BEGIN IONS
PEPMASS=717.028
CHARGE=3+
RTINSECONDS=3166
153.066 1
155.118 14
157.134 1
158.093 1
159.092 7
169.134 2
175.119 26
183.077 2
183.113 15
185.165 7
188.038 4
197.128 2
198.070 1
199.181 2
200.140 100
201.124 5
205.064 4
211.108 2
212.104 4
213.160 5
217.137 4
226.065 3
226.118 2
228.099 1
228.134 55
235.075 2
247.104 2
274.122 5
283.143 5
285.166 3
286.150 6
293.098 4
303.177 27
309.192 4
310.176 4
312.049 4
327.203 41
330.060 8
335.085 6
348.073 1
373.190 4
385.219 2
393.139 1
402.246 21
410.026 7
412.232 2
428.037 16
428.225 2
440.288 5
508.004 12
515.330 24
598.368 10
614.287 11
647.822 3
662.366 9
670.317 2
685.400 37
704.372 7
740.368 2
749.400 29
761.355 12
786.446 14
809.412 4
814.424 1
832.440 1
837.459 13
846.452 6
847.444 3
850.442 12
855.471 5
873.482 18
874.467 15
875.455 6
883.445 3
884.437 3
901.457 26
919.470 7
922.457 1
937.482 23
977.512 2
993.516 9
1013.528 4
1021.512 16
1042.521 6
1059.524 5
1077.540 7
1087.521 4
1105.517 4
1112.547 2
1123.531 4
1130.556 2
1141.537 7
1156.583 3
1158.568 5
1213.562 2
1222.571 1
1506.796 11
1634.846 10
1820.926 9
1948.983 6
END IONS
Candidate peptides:
  EAGAWQVINYREESIVER	0.90
PTMs: none
Molecular formula: C94H145N27O31
Monoisotopic mass: 2148.0600 Da
Measured neutral mass: 2148.062 Da
Stretches of unproven order: E1-A2, G3-A4, V7-I8, N9-E17
Explained peaks: 175.119 y1, 647.822 y10 2+, 1506.796 y12, 1634.846 y13, 1820.926 y14, 1948.983 y16, 158.093 y1-NH3, 286.150 y2-H2O, 385.219 y3-H2O, 809.412 y13-NH3 2+, 937.482 y15-H2O 2+, 183.077 b2-H2O, 159.092 imm. W

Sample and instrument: Digestion was done with trypsin.